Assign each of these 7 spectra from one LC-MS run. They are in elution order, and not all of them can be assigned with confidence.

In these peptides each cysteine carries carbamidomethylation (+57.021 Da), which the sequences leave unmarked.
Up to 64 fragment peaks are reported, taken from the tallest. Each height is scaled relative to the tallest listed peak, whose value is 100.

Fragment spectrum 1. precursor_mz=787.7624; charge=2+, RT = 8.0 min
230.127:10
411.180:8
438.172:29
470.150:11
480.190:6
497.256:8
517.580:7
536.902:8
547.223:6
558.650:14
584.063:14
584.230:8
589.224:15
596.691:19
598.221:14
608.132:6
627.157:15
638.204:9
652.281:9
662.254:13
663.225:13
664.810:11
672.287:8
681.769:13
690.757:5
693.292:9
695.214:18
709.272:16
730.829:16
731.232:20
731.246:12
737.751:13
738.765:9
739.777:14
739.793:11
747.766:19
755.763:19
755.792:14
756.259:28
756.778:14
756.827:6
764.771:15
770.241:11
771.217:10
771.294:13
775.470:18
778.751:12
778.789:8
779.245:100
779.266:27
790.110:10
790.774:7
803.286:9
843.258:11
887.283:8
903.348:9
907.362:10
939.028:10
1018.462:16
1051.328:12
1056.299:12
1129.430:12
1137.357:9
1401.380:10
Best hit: NADHS[Phospho]M[Oxidation]NY[Phospho]QYR
Reliability: uncertain, 40%
Competing matches: NADHS[Phospho]M[Oxidation]NYQY[Phospho]R [outside chance, 35%]; NADHSM[Oxidation]NY[Phospho]QY[Phospho]R [outside chance, 15%]
Localization is not certain.
Source protein: Interleukin enhancer-binding factor 3 (ILF3, Q12906); Protein positions: 884-894
Fragment assignments under the best match: 438.172 [b4] | 663.225 [y9-64^2] | 695.214 [y9^2] | 709.272 [y4] | 738.765 [parent-98^2] | 755.763 [parent-64^2] | 756.259 [parent-64^2 isotope] | 778.751 [parent-18^2] | 779.245 [parent-17^2] | 1137.357 [y7]

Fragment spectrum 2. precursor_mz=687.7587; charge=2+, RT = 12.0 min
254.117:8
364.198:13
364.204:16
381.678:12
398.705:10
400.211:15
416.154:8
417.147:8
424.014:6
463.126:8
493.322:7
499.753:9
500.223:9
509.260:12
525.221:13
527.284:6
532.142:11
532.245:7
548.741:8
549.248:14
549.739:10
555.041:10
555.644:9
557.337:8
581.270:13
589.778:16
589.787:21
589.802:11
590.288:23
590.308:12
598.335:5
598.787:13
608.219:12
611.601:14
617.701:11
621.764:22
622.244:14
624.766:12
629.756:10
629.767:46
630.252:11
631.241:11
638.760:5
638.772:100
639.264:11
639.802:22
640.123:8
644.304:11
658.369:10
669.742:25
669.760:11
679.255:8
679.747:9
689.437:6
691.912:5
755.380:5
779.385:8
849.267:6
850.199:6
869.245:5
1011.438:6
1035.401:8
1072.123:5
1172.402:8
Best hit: [Gln->pyro-Glu]-QS[Phospho]PSSS[Phospho]PTRER
Reliability: favoured, 65%
Competing matches: [Gln->pyro-Glu]-QS[Phospho]PSS[Phospho]SPTRER [outside chance, 15%]; [Gln->pyro-Glu]-QS[Phospho]PSSSPT[Phospho]RER [outside chance, 10%]
Localization is not certain.
Source protein: Choline-phosphate cytidylyltransferase A (PCYT1A, P49585); Protein positions: 318-328
Fragment assignments under the best match: 364.198 [y6-98^2] | 463.126 [b4] | 499.753 [y9-98^2] | 500.223 [y8^2] | 532.142 [b5-18] | 548.741 [y9^2] | 638.772 [parent-98^2] | 658.369 [y5] | 679.255 [parent-17^2]

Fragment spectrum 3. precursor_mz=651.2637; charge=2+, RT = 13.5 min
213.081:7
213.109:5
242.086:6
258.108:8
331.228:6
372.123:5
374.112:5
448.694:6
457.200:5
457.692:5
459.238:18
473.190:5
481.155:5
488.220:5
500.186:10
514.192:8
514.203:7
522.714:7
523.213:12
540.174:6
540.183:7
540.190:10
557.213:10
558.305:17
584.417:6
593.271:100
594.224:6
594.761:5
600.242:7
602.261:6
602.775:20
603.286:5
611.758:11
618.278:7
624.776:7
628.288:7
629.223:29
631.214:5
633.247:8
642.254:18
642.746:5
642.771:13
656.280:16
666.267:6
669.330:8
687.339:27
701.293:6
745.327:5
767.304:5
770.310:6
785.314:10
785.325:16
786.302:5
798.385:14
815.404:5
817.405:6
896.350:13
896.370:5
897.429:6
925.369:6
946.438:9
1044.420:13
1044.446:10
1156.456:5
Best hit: QEMQEVQSS[Phospho]R
Reliability: favoured, 65%
Competing matches: QEMQEVQS[Phospho]SR [outside chance, 35%]
Localization is not certain.
Source protein: Heterogeneous nuclear ribonucleoproteins A2/B1 (HNRNPA2B1, P22626); Protein positions: 191-200
Fragment assignments under the best match: 258.108 [b2] | 372.123 [b3-17] | 457.200 [y7^2] | 459.238 [y4-98] | 488.220 [int MQEV] | 500.186 [b4-17] | 514.203 [y8-17^2] | 522.714 [y8^2] | 540.183 [y4-17] | 557.213 [y4] | 558.305 [y5-98] | 629.223 [b5-17] | 642.254 [parent-18^2] | 642.746 [parent-17^2] | 656.280 [y5] | 687.339 [y6-98] | 745.327 [b6] | 767.304 [y6-18] | 785.314 [y6] | 815.404 [y7-98] | 896.350 [y7-17] | 946.438 [y8-98] | 1044.420 [y8] | 1156.456 [y9-17]

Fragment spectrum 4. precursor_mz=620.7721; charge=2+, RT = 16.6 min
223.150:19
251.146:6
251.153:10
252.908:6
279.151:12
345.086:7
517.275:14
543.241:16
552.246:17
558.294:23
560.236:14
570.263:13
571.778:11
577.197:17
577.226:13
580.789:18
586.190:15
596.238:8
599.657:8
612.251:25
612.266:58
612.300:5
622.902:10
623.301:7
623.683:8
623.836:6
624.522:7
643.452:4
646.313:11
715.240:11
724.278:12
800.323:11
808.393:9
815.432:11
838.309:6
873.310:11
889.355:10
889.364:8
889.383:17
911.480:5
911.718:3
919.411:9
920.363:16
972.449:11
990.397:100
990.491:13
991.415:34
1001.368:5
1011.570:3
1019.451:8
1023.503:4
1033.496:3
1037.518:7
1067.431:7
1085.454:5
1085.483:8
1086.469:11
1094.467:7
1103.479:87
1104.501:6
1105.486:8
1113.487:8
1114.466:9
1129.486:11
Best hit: HLTY[Phospho]ENVER
Reliability: secure, 99%
Precursor mass error: +0.9 ppm; Bonds covered: 6 of 8; Stretches of unproven order: V7-R9
Fragment assignments: 251.153 [b2] | 345.086 [int TY[Phospho]] | 517.275 [y4] | 543.241 [y8-18^2] | 552.246 [y8^2] | 571.778 [parent-98^2] | 577.226 [b4-18] | 586.190 [int Y[Phospho]ENV] | 612.251 [parent-17^2] | 646.313 [y5] | 724.278 [b5] | 838.309 [b6] | 889.355 [y6] | 920.363 [b7-17] | 990.397 [y7] | 1085.454 [y8-18] | 1086.469 [y8-17] | 1103.479 [y8]

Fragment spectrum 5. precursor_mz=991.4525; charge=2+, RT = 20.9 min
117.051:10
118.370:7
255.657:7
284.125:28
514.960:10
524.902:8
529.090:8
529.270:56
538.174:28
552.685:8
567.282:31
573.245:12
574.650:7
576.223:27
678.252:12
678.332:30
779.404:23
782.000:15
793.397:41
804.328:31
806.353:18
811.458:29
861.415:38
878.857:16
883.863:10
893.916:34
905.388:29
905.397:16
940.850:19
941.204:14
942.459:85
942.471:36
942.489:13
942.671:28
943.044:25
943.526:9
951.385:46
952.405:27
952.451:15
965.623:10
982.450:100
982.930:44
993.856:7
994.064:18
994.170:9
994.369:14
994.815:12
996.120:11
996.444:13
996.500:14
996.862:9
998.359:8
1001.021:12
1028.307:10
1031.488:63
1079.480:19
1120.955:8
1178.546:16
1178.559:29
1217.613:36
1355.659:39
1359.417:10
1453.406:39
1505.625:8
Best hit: SGSSQELDVKPSAS[Phospho]PQER
Reliability: favoured, 80%
Competing matches: SGSSQELDVKPS[Phospho]ASPQER [outside chance, 10%]
Localization is not certain.
Source protein: Serine/arginine repetitive matrix protein 2 (SRRM2, Q9UQ35); Protein positions: 1539-1556
Fragment assignments under the best match: 529.270 [y4] | 576.223 [b6] | 678.252 [y5-18] | 678.332 [b14-98^2] | 804.328 [b8] | 942.459 [parent-98^2] | 951.385 [y8] | 982.450 [parent-18^2] | 982.930 [parent-17^2] | 1031.488 [b10] | 1079.480 [y9] | 1178.559 [y10]

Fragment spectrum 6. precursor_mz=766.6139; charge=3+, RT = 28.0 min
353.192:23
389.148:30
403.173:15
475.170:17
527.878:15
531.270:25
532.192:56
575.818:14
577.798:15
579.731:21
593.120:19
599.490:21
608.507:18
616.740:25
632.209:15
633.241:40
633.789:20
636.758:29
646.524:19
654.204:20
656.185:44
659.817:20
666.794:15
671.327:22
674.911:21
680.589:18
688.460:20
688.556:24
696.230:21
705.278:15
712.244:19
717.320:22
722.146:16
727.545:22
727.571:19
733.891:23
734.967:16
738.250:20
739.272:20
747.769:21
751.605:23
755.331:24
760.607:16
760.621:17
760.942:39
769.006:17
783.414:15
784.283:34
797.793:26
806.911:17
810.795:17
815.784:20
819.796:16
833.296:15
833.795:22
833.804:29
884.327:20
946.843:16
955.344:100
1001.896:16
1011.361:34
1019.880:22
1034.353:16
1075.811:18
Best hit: MEQPFYHDDSY[Phospho]TATGY[Phospho]GR
Reliability: outside chance, 35%
Competing matches: MEQPFYHDDS[Phospho]YTATGY[Phospho]GR [outside chance, 30%]; MEQPFY[Phospho]HDDSYTATGY[Phospho]GR [outside chance, 15%]; MEQPFYHDDSYT[Phospho]ATGY[Phospho]GR [outside chance, 5%]
Localization is not certain.
Source protein: Transcription factor JunB (JUNB, P17275); Protein positions: 5-22
Fragment assignments under the best match: 389.148 [b3] | 403.173 [y7^2] | 475.170 [y3] | 532.192 [y4] | 616.740 [b10-18^2] | 633.241 [y5] | 738.250 [b11-18^2] | 760.607 [parent-18^3] | 760.942 [parent-17^3] | 797.793 [b12^2] | 833.296 [b13^2] | 833.795 [b13^2 isotope] | 833.804 [b13^2 isotope] | 946.843 [y15-17^2] | 955.344 [y15^2]

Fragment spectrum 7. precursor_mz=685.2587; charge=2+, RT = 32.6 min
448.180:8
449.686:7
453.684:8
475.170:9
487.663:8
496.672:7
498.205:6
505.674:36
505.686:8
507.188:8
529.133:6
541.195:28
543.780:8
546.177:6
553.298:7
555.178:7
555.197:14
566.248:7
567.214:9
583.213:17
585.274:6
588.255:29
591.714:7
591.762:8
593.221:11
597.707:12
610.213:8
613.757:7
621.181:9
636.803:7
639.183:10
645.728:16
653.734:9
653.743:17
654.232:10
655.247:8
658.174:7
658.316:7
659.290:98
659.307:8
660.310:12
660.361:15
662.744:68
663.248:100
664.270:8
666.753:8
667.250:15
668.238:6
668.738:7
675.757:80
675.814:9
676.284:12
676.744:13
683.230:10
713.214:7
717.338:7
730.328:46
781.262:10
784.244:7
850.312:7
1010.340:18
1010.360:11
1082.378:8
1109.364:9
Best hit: TEEGPTLS[Phospho]Y[Phospho]GR
Reliability: uncertain, 45%
Competing matches: TEEGPT[Phospho]LSY[Phospho]GR [outside chance, 10%]; other [uncertain, 45%]
Localization is not certain.
Fragment assignments under the best match: 475.170 [y3] | 505.686 [y8^2] | 676.744 [parent-17^2] | 1010.360 [y8]

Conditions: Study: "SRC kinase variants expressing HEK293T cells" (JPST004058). Sample organism: Homo sapiens. Sample details: strain: HEK293T; material: cell lysate; extract: TiO2 phosphopeptide enrichment. Digestion of the proteins employed trypsin.